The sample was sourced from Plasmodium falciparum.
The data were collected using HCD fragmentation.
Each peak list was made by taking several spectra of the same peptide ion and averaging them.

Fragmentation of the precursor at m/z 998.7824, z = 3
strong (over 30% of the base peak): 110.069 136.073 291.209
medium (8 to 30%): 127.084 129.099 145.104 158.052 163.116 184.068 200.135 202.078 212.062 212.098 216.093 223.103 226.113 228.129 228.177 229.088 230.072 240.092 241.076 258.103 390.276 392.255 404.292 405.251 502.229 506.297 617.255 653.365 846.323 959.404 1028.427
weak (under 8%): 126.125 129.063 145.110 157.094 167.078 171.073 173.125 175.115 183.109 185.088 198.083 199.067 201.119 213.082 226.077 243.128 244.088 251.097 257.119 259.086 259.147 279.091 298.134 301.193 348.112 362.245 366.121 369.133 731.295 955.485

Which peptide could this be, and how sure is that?
  [iTRAQ4plex]-NNEDNDLSYDSIEEQESNTFNTK[iTRAQ4plex]: secure

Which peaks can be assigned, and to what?
immonium Y 136.073, cleaved tag 145.104, b1 259.147, y1 291.209, internal SYD-H2O 348.112, internal SYD 366.121, y2 392.255, b3 502.229, y3 506.297, b4 617.255, y4 653.365, b5 731.295, b6 846.323, y7 955.485, b7 959.404, b8-H2O 1028.427